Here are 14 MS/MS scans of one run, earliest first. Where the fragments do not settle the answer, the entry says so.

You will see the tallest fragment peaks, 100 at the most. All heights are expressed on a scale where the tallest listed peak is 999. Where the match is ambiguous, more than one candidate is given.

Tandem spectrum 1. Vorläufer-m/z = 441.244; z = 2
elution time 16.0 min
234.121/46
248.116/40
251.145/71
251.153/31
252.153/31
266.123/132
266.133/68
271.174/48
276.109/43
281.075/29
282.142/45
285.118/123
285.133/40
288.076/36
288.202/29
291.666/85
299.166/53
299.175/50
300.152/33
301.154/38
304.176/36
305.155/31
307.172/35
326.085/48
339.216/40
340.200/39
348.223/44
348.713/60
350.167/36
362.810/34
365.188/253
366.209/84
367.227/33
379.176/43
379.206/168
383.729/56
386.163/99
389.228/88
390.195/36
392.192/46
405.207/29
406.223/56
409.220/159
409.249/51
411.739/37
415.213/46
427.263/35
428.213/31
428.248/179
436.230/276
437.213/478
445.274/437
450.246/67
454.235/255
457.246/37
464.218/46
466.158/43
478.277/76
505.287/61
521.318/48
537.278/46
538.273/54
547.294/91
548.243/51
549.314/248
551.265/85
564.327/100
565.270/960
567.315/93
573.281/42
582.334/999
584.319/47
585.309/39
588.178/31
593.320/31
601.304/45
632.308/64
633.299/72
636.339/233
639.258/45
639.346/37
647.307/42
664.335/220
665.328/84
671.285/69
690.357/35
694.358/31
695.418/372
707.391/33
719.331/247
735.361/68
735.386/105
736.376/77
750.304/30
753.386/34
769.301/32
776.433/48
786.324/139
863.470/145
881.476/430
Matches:
1) DALHQVAK (secure)
Explained intensity: 55%; Bonds covered: 7 of 7; Source protein: ATP-dependent Clp protease ATP-binding subunit ClpX (clpX, B8GX14); Location: 350-357
Fragment ions: y4 at 445.274; y5 at 582.334; y5^2 at 291.666; y6 at 695.418; y7^2 at 383.729; b3 at 300.152; b4 at 437.213; b5 at 565.270; b6 at 664.335; b7 at 735.386; y4-18 at 427.263; y4-17 at 428.248; b3-18 at 282.142; b5-17 at 548.243; b6-17 at 647.307; a4 at 409.220; a5 at 537.278; a6 at 636.339; prec at 881.476; internal HQV at 365.188; internal LHQ at 379.206; internal HQVA at 436.230; internal ALHQ at 450.246; internal LHQV at 478.277

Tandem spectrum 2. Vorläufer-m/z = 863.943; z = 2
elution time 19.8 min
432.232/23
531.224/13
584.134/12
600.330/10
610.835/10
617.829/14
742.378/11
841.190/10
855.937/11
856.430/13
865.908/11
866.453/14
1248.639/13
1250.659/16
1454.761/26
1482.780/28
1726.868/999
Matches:
1) FQRPAPAPSQPAPHPE (uncertain)
Fragment ions: b3 at 432.232; b5 at 600.330; b12 at 1248.639; b14 at 1482.780; a14 at 1454.761; prec at 1726.868

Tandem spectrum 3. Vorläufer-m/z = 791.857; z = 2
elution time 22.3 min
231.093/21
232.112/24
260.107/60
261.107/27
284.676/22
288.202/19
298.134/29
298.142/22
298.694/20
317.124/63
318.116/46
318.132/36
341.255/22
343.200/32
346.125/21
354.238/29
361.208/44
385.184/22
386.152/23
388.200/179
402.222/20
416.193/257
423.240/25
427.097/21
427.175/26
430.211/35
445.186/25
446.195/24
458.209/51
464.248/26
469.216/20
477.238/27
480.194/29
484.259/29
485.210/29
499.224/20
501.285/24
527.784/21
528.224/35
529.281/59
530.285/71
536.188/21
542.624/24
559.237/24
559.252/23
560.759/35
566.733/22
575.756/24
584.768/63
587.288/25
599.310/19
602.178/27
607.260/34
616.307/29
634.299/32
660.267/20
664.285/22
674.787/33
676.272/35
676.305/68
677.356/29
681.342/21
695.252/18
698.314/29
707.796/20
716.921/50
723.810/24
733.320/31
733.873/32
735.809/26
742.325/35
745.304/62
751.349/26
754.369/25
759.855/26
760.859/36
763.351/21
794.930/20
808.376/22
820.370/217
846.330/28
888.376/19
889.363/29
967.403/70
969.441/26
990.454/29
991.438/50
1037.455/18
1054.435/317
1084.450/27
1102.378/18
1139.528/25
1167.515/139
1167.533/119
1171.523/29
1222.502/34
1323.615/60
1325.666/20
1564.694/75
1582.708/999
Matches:
1) VC[Carbamidomethyl]GVISM[Oxidation]GSEADVDK (secure)
Explained intensity: 56%; Bonds covered: 10 of 14; Source protein: Aldehyde dehydrogenase (CCNA_00424, A0A0H3C6U9); Location: 32-46
Fragment ions: y3 at 361.208; y6 at 676.305; y9 at 967.403; y10 at 1054.435; y11 at 1167.515; y13 at 1323.615; y14^2 at 742.325; b2 at 260.107; b3 at 317.124; b4 at 416.193; b5 at 529.281; b6 at 616.307; b7 at 763.351; b8 at 820.370; b12 at 1222.502; y3-18 at 343.200; y11-17^2 at 575.756; y14-18^2 at 733.320; a2 at 232.112; a4 at 388.200; a5 at 501.285; prec-64^2 at 759.855; prec at 1582.708; internal C[Carbamidomethyl]GVI at 430.211

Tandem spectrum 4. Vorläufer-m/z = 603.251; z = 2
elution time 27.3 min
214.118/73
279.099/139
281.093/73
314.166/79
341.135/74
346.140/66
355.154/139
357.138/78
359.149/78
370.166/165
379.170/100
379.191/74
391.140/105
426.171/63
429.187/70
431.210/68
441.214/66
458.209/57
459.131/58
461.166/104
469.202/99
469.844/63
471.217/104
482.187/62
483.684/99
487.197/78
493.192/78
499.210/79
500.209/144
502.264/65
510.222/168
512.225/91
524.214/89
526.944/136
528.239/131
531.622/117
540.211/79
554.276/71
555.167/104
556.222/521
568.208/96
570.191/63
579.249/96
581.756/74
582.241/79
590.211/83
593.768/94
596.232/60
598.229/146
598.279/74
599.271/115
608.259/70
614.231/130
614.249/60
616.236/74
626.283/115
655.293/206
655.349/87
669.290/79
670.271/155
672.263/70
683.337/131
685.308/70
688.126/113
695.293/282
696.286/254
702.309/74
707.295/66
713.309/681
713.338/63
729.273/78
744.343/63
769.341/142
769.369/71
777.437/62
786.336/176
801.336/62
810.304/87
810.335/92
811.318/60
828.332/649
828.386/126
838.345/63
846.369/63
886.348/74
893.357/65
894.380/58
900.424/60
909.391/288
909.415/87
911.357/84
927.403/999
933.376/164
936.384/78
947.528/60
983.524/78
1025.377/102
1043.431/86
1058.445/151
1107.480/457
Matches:
1) SANPEDVDVME (secure)
Explained intensity: 42%; Bonds covered: 8 of 10; Source protein: TonB-dependent receptor (CCNA_01042, A0A0H3C705); Location: 601-611
Fragment ions: y2 at 279.099; y4 at 493.192; y6 at 707.295; y8 at 933.376; b4 at 370.166; b5 at 499.210; b6 at 614.249; b7 at 713.309; b8 at 828.332; b9 at 927.403; b10 at 1058.445; b5-17 at 482.187; b6-18 at 596.232; b7-18 at 695.293; b7-17 at 696.286; b8-18 at 810.335; b8-17 at 811.318; b9-18 at 909.391; a5 at 471.217; a7 at 685.308; internal DVM at 346.140; internal PEDVD at 556.222; internal PEDVDV at 655.293

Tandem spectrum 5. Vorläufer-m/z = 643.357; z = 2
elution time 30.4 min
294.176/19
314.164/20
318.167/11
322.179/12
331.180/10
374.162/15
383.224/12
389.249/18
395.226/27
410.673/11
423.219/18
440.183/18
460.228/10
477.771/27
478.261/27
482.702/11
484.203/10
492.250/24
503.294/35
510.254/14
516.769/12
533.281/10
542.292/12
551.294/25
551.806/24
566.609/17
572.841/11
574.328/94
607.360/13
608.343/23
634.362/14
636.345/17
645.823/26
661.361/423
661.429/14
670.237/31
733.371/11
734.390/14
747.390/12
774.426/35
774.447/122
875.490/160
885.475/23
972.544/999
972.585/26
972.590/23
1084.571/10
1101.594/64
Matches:
1) ALEPTISANTLR (secure)
Explained intensity: 79%; Bonds covered: 8 of 11; Source protein: Superoxide dismutase (CCNA_03672, A0A0H3CDZ7); Location: 14-25
Fragment ions: y3 at 389.249; y4 at 503.294; y5 at 574.328; y6 at 661.361; y6^2 at 331.180; y7 at 774.447; y8 at 875.490; y9 at 972.544; y10 at 1101.594; y10^2 at 551.294; y6-18^2 at 322.179; y9-18^2 at 477.771; y9-17^2 at 478.261; y10-17 at 1084.571; y10-18^2 at 542.292; prec-18^2 at 634.362

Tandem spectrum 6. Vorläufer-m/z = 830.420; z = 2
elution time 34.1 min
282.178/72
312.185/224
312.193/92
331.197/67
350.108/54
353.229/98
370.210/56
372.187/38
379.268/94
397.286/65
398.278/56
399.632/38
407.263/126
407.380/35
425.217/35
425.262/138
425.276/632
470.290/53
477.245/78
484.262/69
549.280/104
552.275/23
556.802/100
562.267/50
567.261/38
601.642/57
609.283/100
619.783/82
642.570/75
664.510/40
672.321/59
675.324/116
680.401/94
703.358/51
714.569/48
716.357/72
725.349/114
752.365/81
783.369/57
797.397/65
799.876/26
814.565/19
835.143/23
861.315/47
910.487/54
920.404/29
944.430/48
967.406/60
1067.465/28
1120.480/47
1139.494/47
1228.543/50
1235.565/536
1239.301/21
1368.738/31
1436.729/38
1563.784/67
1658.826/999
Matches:
1) PTLIPASPSEDDYVR (uncertain)
Fragment ions: y4 at 552.275; y9 at 1067.465; y11 at 1235.565; b3 at 312.193; b4 at 425.276; b7 at 680.401; y10-18 at 1120.480; y11-18^2 at 609.283; b4-18 at 407.263

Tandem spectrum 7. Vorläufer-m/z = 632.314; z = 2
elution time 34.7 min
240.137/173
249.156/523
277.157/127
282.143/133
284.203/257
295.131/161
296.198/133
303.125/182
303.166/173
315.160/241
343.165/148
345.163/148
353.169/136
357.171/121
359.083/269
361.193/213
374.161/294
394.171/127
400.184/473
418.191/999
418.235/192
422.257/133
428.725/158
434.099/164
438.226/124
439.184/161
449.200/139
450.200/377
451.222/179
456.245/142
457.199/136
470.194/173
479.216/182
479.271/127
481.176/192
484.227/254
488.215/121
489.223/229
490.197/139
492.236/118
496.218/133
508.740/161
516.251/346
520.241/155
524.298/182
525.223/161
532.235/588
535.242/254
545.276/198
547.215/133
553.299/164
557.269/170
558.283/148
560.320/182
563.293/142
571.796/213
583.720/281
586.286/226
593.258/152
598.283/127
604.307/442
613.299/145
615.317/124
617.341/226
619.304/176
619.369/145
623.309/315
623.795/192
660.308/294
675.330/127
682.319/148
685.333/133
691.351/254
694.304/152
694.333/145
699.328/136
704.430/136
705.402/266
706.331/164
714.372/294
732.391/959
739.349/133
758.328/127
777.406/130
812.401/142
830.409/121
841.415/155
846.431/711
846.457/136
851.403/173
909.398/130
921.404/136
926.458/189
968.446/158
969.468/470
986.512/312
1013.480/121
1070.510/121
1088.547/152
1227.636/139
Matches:
1) YLGDLAVNPSGTG (uncertain)
Fragment ions: y5 at 418.191; y6 at 532.235; b2 at 277.157; b4 at 449.200; b7 at 732.391; b8 at 846.431; y4-18 at 303.125; y5-18 at 400.184; y11-18 at 969.468; b6-18 at 615.317; b7-18 at 714.372; b9-17 at 926.458; b10-17 at 1013.480; b11-17 at 1070.510; a2 at 249.156; prec-18^2 at 623.309; prec-17^2 at 623.795

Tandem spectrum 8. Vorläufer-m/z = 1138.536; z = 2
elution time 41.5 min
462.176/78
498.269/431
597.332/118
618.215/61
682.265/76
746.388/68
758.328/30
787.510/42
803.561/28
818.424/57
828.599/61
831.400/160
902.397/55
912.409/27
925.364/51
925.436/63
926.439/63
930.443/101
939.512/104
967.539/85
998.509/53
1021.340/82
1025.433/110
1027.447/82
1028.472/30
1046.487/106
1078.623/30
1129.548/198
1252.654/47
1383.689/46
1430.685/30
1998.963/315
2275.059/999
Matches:
1) NYPFC[Carbamidomethyl]TIEPNTGDVAVPEPR (probable)
Explained intensity: 32%; Bonds covered: 5 of 19; Source protein: Ribosome-binding ATPase YchF (ychF, A0A0H3C709); Location: 32-51
Fragment ions: y4 at 498.269; y5 at 597.332; y18 at 1998.963; b5 at 682.265; b8 at 1025.433; prec-18^2 at 1129.548

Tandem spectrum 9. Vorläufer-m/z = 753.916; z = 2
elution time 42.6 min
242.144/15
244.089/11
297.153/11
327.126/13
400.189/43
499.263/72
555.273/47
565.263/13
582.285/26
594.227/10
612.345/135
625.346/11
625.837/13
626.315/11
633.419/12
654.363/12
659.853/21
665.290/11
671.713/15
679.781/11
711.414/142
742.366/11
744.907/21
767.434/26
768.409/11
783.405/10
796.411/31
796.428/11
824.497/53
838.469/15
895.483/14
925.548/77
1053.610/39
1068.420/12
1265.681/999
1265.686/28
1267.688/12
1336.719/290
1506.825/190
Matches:
1) GLAPDQTLVLVN[Ammonia-loss]GAR (favoured)
Fragment ions: y4 at 400.189; y5 at 499.263; y6 at 612.345; y7 at 711.414; y8 at 824.497; y9 at 925.548; y10 at 1053.610; y12 at 1265.686; y13 at 1336.719; b6 at 582.285; b8 at 796.428; b9 at 895.483; y13-18^2 at 659.853; b6-17 at 565.263; prec-18^2 at 744.907; prec at 1506.825; internal PDQTL at 555.273

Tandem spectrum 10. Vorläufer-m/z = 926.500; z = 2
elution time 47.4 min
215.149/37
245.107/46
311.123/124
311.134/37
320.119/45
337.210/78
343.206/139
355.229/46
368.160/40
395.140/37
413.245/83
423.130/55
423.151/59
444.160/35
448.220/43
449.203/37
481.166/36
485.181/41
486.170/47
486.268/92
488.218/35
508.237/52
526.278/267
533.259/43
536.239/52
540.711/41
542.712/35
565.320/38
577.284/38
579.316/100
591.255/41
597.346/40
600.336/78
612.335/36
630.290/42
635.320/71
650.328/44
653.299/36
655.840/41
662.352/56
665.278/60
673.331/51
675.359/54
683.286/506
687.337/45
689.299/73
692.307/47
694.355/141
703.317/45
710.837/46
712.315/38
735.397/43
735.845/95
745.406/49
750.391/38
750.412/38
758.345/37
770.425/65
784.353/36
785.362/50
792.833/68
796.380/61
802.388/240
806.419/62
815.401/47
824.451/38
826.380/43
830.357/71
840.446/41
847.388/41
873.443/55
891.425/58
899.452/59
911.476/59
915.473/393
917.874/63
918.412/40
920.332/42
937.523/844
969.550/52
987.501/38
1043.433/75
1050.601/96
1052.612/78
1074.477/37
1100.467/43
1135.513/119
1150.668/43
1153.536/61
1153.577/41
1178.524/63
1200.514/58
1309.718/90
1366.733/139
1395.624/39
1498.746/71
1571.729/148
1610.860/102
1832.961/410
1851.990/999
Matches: not identified

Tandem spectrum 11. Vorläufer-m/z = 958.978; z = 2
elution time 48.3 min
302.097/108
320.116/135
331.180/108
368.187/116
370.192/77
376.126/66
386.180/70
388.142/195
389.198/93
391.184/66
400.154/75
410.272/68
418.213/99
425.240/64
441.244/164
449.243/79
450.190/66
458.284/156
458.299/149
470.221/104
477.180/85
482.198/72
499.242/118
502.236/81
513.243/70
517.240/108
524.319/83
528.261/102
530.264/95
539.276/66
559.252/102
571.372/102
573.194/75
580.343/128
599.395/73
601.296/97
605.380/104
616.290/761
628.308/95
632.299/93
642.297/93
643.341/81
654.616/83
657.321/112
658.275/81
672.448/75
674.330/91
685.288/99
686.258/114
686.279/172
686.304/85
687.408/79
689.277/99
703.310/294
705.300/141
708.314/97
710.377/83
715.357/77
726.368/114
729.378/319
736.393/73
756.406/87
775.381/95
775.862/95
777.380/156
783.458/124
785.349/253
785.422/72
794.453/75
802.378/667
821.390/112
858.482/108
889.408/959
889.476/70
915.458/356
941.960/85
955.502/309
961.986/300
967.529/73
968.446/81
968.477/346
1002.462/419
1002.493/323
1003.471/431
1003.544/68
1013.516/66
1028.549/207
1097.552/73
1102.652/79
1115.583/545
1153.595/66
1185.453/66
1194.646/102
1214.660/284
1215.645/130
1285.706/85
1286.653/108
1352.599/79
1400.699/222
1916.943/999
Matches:
1) MLNSADAVILC[Carbamidomethyl]LPDDAAK (probable)
Explained intensity: 45%; Bonds covered: 8 of 17; Source protein: N-acetyl-gamma-glutamyl-phosphate reductase (argC, B8H555); Location: 49-66
Fragment ions: y6 at 616.290; y7 at 729.378; y8 at 889.408; y9 at 1002.493; y10 at 1115.583; y11 at 1214.660; y12 at 1285.706; y12^2 at 643.341; y13 at 1400.699; b5 at 517.240; b7 at 703.310; b8 at 802.378; b9 at 915.458; b10 at 1028.549; y10-18 at 1097.552; b5-18 at 499.242; b7-18 at 685.288; b7-17 at 686.279; b8-17 at 785.349; a3 at 331.180; prec at 1916.943; internal DDA at 302.097

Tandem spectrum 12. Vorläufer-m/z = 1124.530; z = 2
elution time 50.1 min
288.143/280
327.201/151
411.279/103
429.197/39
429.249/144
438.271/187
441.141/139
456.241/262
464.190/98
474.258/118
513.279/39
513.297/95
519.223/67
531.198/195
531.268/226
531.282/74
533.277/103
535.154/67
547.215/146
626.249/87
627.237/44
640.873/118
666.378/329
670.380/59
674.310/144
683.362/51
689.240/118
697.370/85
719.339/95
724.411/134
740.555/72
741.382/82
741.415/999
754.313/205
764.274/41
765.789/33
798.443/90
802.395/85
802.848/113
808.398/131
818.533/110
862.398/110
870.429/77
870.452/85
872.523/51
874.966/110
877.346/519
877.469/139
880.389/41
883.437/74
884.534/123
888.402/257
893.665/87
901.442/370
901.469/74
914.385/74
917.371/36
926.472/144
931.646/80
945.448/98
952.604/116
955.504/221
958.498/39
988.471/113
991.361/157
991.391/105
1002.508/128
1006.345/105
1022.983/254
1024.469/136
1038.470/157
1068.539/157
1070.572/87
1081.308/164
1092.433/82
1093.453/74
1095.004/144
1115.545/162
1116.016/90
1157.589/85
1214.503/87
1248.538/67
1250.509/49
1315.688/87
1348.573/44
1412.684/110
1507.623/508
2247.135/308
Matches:
1) NPN[Deamidated]GYC[Carbamidomethyl]GIGGTGVVC[Carbamidomethyl]PIGLGVEG (favoured)
2) N[Deamidated]PNGYC[Carbamidomethyl]GIGGTGVVC[Carbamidomethyl]PIGLGVEG (outside chance)
These differ only in where the modification sits.
Source protein: Peptide methionine sulfoxide reductase MsrA 1 (msrA1, Q9A9I6); Location: 195-217
Fragment ions for the first candidate: y5 at 474.258; y6 at 531.282; y8 at 741.415; y9 at 901.442; b5 at 547.215; b7 at 764.274; b8 at 877.346; b10 at 991.391; b11 at 1092.433; b13 at 1248.538; b15 at 1507.623; y5-18 at 456.241; y9-18 at 883.437; b6-18 at 689.240; a5 at 519.223; prec-17^2 at 1116.016; internal GLGV at 327.201; internal PIGLG at 438.271

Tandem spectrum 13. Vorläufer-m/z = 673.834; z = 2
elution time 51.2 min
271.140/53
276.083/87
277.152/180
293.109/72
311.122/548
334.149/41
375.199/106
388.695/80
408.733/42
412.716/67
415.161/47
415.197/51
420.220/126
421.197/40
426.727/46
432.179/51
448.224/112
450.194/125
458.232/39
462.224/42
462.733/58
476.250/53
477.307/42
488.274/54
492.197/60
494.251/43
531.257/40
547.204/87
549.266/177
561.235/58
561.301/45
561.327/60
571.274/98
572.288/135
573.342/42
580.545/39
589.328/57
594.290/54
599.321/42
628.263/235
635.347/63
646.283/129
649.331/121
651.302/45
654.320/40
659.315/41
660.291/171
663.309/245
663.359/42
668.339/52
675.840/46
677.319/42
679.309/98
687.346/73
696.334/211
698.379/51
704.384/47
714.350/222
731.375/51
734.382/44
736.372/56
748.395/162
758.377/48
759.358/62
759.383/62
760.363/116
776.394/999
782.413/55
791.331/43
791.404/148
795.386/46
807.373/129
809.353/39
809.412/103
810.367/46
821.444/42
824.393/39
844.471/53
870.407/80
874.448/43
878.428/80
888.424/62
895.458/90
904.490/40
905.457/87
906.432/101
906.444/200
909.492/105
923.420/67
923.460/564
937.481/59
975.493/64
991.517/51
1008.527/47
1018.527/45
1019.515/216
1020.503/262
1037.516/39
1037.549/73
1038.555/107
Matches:
1) VQGYTNLFLYE (probable)
Explained intensity: 40%; Bonds covered: 6 of 10; Source protein: TonB-dependent receptor (CCNA_02048, A0A0H3C9P0); Location: 649-659
Fragment ions: y2 at 311.122; y4 at 571.274; b4 at 448.224; b5 at 549.266; b6 at 663.309; b7 at 776.394; b8 at 923.460; y2-18 at 293.109; b5-18 at 531.257; b6-17 at 646.283; b7-18 at 758.377; b7-17 at 759.358; b8-18 at 905.457; b8-17 at 906.432; b9-18 at 1018.527; b9-17 at 1019.515; a7 at 748.395; internal NLF at 375.199; internal QGYT at 450.194; internal TNLF at 476.250

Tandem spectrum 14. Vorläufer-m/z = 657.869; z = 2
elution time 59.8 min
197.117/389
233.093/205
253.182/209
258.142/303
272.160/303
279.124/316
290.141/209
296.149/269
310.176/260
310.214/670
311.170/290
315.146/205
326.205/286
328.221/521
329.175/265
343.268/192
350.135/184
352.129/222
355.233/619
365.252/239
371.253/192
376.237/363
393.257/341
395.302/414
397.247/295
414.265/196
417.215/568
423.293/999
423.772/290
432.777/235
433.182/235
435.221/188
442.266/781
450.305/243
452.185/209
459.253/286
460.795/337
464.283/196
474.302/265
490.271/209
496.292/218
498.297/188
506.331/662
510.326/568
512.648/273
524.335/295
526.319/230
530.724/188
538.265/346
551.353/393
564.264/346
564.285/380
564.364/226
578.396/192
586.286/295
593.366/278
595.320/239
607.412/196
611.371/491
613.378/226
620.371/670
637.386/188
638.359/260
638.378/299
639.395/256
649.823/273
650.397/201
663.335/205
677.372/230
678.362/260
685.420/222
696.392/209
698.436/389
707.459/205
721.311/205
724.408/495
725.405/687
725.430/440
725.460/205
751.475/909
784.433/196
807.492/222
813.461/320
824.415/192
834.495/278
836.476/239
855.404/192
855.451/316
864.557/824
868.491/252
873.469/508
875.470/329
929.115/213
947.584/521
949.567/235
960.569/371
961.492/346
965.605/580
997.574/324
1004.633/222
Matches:
1) GLALSPVLLTMAE (secure)
Explained intensity: 30%; Bonds covered: 6 of 12; Source protein: MarR-family transcriptional regulator (CCNA_00939, A0A0H3C601); Location: 87-99
Fragment ions: y3 at 350.135; y5 at 564.264; y8 at 873.469; b4 at 355.233; b5 at 442.266; b7 at 638.378; b8 at 751.475; b9 at 864.557; b10 at 965.605; y4-18 at 433.182; y8-18 at 855.451; b7-18 at 620.371; b10-18 at 947.584; internal ALS at 272.160; internal PVL at 310.214; internal LLT at 328.221; internal LTMA at 417.215; internal PVLL at 423.293

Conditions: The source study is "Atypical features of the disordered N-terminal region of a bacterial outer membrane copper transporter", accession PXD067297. The sample was prepared from Caulobacter vibrioides NA1000. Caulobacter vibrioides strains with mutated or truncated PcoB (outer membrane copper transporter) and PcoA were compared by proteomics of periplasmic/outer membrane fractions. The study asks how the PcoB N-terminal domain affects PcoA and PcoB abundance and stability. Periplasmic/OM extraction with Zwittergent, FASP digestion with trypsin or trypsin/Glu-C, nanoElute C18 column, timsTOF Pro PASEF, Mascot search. Conditions of this sample: strain: NA1000; medium: PYE. Digestion enzyme: trypsin. MS used: timsTOF Pro.